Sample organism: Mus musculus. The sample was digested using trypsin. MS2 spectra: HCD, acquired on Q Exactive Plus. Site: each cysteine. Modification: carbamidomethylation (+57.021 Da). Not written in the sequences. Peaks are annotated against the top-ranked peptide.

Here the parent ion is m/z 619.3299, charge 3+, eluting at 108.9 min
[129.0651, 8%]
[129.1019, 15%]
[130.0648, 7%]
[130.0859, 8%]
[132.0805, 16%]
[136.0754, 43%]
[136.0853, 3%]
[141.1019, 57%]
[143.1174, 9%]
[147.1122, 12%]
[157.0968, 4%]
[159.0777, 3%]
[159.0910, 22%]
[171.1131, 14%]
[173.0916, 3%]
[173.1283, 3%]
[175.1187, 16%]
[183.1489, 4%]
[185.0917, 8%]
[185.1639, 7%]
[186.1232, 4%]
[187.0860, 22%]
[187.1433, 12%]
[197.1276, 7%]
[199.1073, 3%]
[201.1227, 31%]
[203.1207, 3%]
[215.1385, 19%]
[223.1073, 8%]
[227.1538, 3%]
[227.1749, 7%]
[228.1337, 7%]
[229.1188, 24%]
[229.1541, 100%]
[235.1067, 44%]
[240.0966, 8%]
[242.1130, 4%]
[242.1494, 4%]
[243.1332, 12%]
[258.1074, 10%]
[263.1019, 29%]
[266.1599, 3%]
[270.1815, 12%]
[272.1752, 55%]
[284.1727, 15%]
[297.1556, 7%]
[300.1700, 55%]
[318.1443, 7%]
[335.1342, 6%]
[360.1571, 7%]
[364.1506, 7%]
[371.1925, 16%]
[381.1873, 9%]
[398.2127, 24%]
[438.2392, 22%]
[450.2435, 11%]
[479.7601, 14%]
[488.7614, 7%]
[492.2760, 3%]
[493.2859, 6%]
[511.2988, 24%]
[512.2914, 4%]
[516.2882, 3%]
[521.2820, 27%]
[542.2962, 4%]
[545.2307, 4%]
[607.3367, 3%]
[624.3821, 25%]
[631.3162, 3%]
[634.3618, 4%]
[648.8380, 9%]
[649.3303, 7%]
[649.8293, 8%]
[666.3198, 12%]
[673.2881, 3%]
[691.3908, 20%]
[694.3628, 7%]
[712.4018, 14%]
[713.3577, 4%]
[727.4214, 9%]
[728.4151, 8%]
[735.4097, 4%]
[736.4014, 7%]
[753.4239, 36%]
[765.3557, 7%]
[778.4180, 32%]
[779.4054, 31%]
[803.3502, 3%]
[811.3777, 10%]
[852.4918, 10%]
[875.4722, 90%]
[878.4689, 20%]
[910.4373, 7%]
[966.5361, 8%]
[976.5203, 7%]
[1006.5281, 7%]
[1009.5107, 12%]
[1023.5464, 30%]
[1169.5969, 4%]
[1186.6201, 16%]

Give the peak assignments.
y1 = 147.11, y2 = 284.17, y3 = 398.21, y4 = 511.30, y5 = 624.38, y6 = 753.42, y7 = 852.49, y8 = 966.54, y9 = 1023.55, y10 = 1186.62, b2 = 300.17, b4 = 542.30, y1-H2O = 129.10, y1-NH3 = 130.09, y2-H2O = 266.16, y3-NH3 = 381.19, y4-H2O = 493.29, y6-H2O = 735.41, y6-NH3 = 736.40, y9-NH3 = 1006.53, y10-NH3 = 1169.60, y11-H2O++ = 648.84, y11-NH3++ = 649.33, y12-H2O++ = 713.36, a2 = 272.18, internal YGN = 335.13, internal IEQ = 371.19, imm Y = 136.08, imm W = 159.09, y11-NH3++ 13C = 649.83

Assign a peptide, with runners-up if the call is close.
  LWIEQYGNVEIINHK	high, 99%
Apparently also in the isolation window: DFTPSGIAGAFR (2+), giving y1 = 175.12, b2 = 263.10, b3 = 364.15, y4 = 450.24, y5 = 521.28, y6 = 634.36, y7 = 691.39, y8 = 778.42, y9 = 875.47, y10 = 976.52